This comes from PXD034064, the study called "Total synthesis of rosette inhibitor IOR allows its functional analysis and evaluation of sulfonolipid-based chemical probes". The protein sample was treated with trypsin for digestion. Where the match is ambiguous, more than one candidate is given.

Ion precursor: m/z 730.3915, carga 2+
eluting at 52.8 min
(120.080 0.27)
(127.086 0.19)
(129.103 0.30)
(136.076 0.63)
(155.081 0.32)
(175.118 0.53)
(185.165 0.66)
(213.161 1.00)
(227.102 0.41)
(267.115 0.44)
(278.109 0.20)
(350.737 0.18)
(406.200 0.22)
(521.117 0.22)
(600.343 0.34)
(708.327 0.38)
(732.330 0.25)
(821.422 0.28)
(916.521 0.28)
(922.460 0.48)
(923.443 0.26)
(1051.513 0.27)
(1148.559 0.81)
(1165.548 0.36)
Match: VLVPETLGSSASSGR
P(correct): 0.99
Mods: none
Elemental formula: C61H106N18O23
Calculated monoisotopic mass: 1458.7678 Da
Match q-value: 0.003
Protein: Amino acid adenylation domain-containing protein (PTSG_07900, F2UGN2)
Taxon: Salpingoeca rosetta
Assignments:
mz,ion
213.161,b_2
1148.559,y_12
185.165,a_2
175.118,y_1
922.460,y_10
227.102,internal PE
708.327,y_8
821.422,y_9
1051.513,y_11
406.200,y_4